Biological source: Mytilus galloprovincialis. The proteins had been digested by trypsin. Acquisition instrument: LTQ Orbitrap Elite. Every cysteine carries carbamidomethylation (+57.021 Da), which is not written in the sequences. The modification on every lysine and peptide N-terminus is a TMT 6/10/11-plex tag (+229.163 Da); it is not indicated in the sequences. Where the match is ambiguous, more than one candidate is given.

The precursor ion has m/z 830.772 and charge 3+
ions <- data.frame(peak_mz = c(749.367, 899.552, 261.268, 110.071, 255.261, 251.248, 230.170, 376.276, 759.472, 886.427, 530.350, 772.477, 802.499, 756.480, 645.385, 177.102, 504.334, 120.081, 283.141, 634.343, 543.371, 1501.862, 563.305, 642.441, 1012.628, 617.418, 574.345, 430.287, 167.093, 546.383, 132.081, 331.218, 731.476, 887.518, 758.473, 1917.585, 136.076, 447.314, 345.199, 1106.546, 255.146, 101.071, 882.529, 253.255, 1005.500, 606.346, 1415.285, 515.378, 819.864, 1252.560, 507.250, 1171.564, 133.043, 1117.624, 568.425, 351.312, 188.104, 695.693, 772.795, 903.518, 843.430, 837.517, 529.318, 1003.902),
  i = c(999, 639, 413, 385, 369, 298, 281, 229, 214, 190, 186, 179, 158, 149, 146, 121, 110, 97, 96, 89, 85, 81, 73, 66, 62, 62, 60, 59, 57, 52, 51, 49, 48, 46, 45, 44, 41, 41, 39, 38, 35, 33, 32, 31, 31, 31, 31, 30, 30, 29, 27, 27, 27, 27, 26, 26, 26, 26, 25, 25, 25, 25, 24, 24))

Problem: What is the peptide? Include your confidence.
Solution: DFAADHFTNTELPGQLQK [firm, 99%]

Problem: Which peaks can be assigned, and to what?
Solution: y1 +K 376.276; y2 +Q 504.334; y3 +L 617.418; y5 +GQ 802.499; y6 +P 899.552; y7 +L 1012.628; b1 +D 345.199; b3 +FA 563.305; b4 +A 634.343; b5 +D 749.367; b6 +H 886.427; y6-NH3 882.529; a4 606.346; int PGQ 283.141; immonium Q 101.071; immonium H 110.071; immonium F 120.081; cleaved tag 230.170

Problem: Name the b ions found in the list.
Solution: b1, b3, b4, b5 and b6.

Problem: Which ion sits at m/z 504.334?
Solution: The signal at m/z 504.334 corresponds to y2, namely the last 2 residues (QK), charge 1+.

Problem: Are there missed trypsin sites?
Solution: Zero missed sites.

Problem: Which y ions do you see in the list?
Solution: y1, y2, y3, y5, y6 and y7.